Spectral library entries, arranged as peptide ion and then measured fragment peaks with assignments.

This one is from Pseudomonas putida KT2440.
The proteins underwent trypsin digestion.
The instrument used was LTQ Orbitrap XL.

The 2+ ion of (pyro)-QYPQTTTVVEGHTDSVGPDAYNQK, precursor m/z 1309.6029
mz:226.117 int:7 "internal PQ", mz:389.217 int:28 "y3", mz:552.272 int:7 "y4", mz:601.254 int:7 "b5", mz:623.316 int:55 "y5", mz:684.297 int:26 "b6-H2O", mz:767.334 int:41, mz:785.346 int:19 "b7-H2O",
mz:835.394 int:7 "y7", mz:884.415 int:57 "b8-H2O", mz:892.415 int:100 "y8", mz:1078.508 int:30 "y10", mz:1172.544 int:30 "b22^2", mz:1294.602 int:15 "y12", mz:1300.595 int:40 "precursor-H2O^2", mz:1488.672 int:34 "y14",
mz:1540.695 int:19 "b14", mz:1617.709 int:66 "y15", mz:1716.794 int:64 "y16", mz:1726.765 int:30 "b16", mz:1815.859 int:14 "y17", mz:1995.883 int:15 "b19"
Chance of being right: 99%